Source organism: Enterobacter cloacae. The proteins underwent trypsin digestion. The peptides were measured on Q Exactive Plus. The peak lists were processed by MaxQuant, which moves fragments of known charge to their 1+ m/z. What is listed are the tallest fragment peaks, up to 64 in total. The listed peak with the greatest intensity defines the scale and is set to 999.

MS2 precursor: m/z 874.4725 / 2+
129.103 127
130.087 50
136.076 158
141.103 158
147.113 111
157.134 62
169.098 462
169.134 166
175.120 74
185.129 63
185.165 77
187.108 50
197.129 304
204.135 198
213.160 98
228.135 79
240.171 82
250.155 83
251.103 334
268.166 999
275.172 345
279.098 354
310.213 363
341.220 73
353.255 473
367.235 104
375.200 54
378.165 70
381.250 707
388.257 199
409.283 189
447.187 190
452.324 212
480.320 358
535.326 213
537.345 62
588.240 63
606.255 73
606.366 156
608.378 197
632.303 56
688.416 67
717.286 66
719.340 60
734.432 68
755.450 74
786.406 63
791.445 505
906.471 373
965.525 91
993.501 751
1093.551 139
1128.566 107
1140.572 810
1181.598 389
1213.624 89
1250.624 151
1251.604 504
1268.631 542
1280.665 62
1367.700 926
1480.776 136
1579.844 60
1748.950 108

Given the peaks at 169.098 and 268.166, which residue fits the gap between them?
For a gap of 99.068, the match is valine (V), with residue mass 99.068.

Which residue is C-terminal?
K, that is, lysine.

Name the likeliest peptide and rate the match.
APVIVQFSN(deam)GGAAFIAGK [firm]

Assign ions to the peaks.
| m/z | ion |
|---|---|
| 129.10 | y1-H2O |
| 130.09 | y1-NH3 |
| 141.10 | a2 |
| 147.11 | y1 |
| 157.13 | internal IA-CO |
| 169.10 | b2 |
| 169.13 | internal PV-CO |
| 185.13 | internal IA |
| 185.17 | internal VI-CO |
| 187.11 | y2-NH3 |
| 197.13 | internal PV |
| 204.14 | y2 |
| 213.16 | internal VI |
| 228.14 | internal VQ |
| 240.17 | a3 |
| 250.16 | b3-H2O |
| 268.17 | b3 |
| 275.17 | y3 |
| 310.21 | internal PVI |
| 341.22 | internal IVQ |
| 353.26 | a4 |
| 381.25 | b4 |
| 388.26 | y4 |
| 409.28 | internal PVIV |
| 452.32 | a5 |
| 480.32 | b5 |
| 535.33 | y5 |
| 537.35 | internal PVIVQ |
| 606.37 | y6 |
| 608.38 | b6 |
| 755.45 | b7 |
| 791.45 | y9 |
| 906.47 | y10 |
| 993.50 | y11 |
| 1140.57 | y12 |
| 1213.62 | b13 |
| 1250.62 | y13-H2O |
| 1251.60 | y13-NH3 |
| 1268.63 | y13 |
| 1367.70 | y14 |
| 1480.78 | y15 |
| 1579.84 | y16 |